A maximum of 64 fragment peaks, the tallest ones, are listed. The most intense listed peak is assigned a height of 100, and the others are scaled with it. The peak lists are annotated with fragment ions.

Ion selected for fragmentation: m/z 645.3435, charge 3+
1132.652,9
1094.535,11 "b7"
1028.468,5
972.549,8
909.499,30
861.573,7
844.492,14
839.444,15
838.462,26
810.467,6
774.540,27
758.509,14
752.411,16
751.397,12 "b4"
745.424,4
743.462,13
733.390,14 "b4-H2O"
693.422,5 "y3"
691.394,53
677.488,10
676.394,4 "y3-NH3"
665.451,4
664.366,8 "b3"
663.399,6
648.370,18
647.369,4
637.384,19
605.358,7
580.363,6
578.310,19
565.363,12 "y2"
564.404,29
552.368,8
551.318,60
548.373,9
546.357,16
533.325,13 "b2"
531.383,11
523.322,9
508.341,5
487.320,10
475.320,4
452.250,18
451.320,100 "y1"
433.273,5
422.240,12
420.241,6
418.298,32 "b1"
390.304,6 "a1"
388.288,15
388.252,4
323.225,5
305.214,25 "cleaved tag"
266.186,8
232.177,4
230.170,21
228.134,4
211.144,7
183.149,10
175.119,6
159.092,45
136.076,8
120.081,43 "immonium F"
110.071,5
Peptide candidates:
#1 (tmtpro)-IDMSLDDFQNK(tmtpro) - 0.99
Molecular formula: C72[13C]14H138N16[15N]4O27S | Theoretical neutral mass: 1933.0112 Da | Cleavages seen: 8 of 10 | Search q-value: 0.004 | From protein: BCLAF1 and THRAP3 family member 3 (Bclaf3, A2AG58) | Protein positions: 538-548 | Observed mass: 1933.009 Da | Stretches of unproven order: L5-D7

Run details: The sample was prepared from Mus musculus. Conditions of this sample: material: chondrocytes; extract: total protein (unenriched); fraction: 04. Digestion of the proteins employed trypsin. The data come from Orbitrap Fusion Lumos.